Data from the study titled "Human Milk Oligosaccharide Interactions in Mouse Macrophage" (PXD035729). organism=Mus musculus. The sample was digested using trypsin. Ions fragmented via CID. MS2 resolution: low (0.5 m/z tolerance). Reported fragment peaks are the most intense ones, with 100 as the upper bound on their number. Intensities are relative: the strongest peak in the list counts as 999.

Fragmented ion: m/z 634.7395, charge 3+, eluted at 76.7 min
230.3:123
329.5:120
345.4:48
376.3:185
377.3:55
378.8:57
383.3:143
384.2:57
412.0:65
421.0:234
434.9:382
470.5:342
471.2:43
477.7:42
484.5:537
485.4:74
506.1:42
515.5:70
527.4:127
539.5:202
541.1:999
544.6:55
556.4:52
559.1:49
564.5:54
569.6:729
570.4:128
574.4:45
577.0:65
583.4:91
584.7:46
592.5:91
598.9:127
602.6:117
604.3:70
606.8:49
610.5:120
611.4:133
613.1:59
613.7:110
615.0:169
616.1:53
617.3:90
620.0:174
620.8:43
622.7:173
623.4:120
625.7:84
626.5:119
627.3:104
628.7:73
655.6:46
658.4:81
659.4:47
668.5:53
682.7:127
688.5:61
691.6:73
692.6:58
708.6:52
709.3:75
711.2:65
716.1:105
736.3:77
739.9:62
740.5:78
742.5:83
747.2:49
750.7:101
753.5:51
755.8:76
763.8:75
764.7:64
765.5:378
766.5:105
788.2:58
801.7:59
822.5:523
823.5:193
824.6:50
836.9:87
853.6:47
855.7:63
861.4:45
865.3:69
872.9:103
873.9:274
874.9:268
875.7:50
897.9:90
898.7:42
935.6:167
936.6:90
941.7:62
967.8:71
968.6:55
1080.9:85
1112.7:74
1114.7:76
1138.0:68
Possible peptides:
1. (+229.16)-AK(+229.16)PLVLGPEYK(+229.16) [almost certain, 99%]
PTMs: a TMT 6/10/11-plex tag on the N-terminus, a TMT 6/10/11-plex tag on K2 and a TMT 6/10/11-plex tag on K11
Mass error: +0.4 ppm
Share of listed intensity explained: 43%
Protein: N-acetylgalactosaminyltransferase 7 (Galnt7, Q80VA0)
Location: 153-163
Species: Mus musculus
Measured neutral mass: 1901.197 Da
What each peak is: y1 (376.3); y1 isotope (377.3); y4^2+ (383.3); b4^2+ (434.9); b5^2+ (484.5); y2 (539.5); b6^2+ (541.1); b7^2+ (569.6); y8^2+ (574.4); b2 (658.4); y3 (668.5); b9^2+ (682.7); y4 (765.5); y4 isotope (766.5); y10^2+ (801.7); y5 (822.5); y5 isotope (823.5); y6 (935.6); y6 isotope (936.6); b5 (967.8); b6 (1080.9)